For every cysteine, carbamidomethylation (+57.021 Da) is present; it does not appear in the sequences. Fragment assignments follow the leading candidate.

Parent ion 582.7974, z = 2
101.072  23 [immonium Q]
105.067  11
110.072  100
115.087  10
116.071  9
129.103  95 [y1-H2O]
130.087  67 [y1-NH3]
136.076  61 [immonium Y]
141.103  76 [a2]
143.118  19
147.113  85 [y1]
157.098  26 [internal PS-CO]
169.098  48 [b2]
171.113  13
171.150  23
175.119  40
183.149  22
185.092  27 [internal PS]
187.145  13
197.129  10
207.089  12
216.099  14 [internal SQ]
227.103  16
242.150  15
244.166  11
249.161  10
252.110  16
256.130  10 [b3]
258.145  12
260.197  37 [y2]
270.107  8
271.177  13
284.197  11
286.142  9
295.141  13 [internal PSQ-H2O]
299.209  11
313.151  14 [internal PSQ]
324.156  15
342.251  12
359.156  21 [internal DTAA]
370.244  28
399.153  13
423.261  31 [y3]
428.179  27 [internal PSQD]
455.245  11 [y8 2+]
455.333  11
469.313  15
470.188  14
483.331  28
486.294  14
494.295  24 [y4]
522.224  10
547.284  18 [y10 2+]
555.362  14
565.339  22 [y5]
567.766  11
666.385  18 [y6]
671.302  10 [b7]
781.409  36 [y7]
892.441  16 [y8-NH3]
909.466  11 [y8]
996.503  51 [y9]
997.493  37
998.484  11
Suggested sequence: APSQDTAAYIK [99%]
Modifications: none
Chemical formula: C51H81N13O18
Calculated mass: 1163.5823 Da
Share of listed intensity explained: 58%
Backbone bonds with an ion: 10 of 10
Precursor neutral mass: 1163.580 Da
Residues the ladder does not order: none

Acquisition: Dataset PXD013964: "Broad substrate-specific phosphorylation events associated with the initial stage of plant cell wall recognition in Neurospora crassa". Sample species: Neurospora crassa. Conditions of this sample: strain: FGSC 2489; genotype: wild type; medium: Vogel's salts, pre-grown on 2% sucrose; treatment: cellobiose; dose: 0.5%; time: 2 minute. The digest was prepared with trypsin. Instrument: Q Exactive.